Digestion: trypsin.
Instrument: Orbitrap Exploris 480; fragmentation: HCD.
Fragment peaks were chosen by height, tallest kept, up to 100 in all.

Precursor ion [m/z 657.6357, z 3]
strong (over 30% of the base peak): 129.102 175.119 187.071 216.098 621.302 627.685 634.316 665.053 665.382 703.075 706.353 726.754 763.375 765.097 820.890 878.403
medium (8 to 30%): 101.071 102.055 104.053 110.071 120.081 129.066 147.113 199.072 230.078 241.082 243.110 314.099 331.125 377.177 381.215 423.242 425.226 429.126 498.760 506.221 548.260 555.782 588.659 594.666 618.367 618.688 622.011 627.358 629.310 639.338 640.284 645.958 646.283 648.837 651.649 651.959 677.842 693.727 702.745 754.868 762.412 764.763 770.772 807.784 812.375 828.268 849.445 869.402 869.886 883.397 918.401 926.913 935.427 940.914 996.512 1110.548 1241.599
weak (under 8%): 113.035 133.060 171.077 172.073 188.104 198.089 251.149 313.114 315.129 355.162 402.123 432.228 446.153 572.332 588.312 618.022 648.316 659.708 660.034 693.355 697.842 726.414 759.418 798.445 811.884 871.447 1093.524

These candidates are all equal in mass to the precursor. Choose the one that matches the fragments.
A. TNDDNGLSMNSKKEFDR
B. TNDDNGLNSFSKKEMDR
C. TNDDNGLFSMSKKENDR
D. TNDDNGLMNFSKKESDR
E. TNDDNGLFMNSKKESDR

D
Counting the matched b and y ions gives 12 for A, 12 for B, 12 for C, 22 for D and 18 for E.

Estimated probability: 0.99
Ions assigned:
m/z 175.119: y1
m/z 377.177: y3
m/z 506.221: y4
m/z 634.316: y5
m/z 762.412: y6
m/z 849.445: y7
m/z 425.226: y7^2
m/z 996.512: y8
m/z 498.760: y8^2
m/z 1110.548: y9
m/z 555.782: y9^2
m/z 1241.599: y10
m/z 621.302: y10^2
m/z 677.842: y11^2
m/z 706.353: y12^2
m/z 763.375: y13^2
m/z 820.890: y14^2
m/z 878.403: y15^2
m/z 935.427: y16^2
m/z 216.098: b2
m/z 331.125: b3
m/z 446.153: b4
m/z 1093.524: y9-NH3
m/z 697.842: y12-NH3^2
m/z 754.868: y13-NH3^2
m/z 811.884: y14-H2O^2
m/z 812.375: y14-NH3^2
m/z 869.402: y15-H2O^2
m/z 869.886: y15-NH3^2
m/z 926.913: y16-NH3^2
m/z 198.089: b2-H2O
m/z 199.072: b2-NH3
m/z 313.114: b3-H2O
m/z 314.099: b3-NH3
m/z 429.126: b4-NH3
m/z 188.104: a2
m/z 651.959: p-NH3^3
m/z 172.073: internal NG
m/z 230.078: internal ND
m/z 402.123: internal DDNG
m/z 102.055: immonium E
m/z 104.053: immonium M
m/z 120.081: immonium F